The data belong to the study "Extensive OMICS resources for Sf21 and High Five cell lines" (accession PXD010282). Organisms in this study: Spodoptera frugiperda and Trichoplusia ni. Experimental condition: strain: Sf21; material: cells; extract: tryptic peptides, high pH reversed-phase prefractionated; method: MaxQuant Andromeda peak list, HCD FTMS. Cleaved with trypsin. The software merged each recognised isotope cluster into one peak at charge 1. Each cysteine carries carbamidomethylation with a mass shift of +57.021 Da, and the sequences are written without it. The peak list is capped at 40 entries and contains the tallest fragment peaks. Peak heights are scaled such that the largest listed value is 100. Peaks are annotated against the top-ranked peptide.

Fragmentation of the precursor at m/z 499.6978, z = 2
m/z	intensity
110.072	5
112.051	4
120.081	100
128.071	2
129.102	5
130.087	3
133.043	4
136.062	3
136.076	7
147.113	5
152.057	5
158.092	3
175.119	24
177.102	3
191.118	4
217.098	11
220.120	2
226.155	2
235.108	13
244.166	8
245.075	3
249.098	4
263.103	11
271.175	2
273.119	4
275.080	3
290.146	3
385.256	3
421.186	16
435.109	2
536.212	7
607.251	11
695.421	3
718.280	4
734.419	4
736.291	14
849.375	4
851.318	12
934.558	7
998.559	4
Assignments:
mz,ion
175.12,y1
290.15,y2
421.19,y3
536.21,y4
607.25,y5
736.29,y6
851.32,y7
263.10,b2
158.09,y1-NH3
273.12,y2-NH3
718.28,y6-H2O
235.11,a2
245.08,int DE
120.08,F immonium
Assignment: FDEADMDR
Posterior probability: 0.99
Modified residues: none | Calculated mass: 997.3811 Da | Share of listed intensity explained: 68% | Bonds covered: 7 of 7 | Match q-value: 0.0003 | Precursor neutral mass: 997.381 Da